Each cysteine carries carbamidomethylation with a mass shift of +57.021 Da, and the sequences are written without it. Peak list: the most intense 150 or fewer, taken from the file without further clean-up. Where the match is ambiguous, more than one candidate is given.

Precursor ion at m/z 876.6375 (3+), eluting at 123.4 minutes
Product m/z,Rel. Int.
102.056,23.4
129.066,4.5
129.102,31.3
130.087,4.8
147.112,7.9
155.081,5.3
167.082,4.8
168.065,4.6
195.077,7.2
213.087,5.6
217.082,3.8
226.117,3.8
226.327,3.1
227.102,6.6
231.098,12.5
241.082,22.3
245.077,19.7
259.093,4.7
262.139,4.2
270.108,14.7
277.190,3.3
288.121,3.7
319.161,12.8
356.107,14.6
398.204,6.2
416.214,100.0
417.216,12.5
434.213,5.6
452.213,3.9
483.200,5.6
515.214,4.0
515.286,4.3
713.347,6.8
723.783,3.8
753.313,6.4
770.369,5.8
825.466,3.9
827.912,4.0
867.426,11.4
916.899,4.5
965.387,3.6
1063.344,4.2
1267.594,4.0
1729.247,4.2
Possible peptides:
* EEDEPEERS(+79.97)GDET(+79.97)PGS(+79.97)EVPGDK (prob. 70%)
Neutral mass: 2626.891 Da
Fragment annotation: 416.214: y4, 129.102: y1-H2O, 102.056: a1, 241.082: b2-H2O, 245.077: ED internal, 270.108: PGD internal, 356.107: b3-H2O, 319.161: y3, 417.216: y4 isotope, 231.098: a2, 867.426: y9-H3PO4, 147.112: y1, 713.347: y7-H3PO4, 227.102: EP internal, 398.204: y4-H2O, 770.369: y8-H3PO4, 483.200: y9^2, 434.213: y9-H3PO4^2, 155.081: PG internal, 130.087: y1-NH3, 259.093: b2, 515.286: y5, 262.139: y2, 217.082: ED-CO internal, 965.387: y9

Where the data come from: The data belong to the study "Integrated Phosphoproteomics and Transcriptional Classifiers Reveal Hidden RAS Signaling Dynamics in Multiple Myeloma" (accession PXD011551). The sample was obtained from Homo sapiens. Sample details: health: multiple myeloma; strain: MM.1S; extract: phosphopeptide enrichment (Fe3+-IMAC). Digestion of the proteins employed trypsin. Acquisition: HCD on Q Exactive Plus.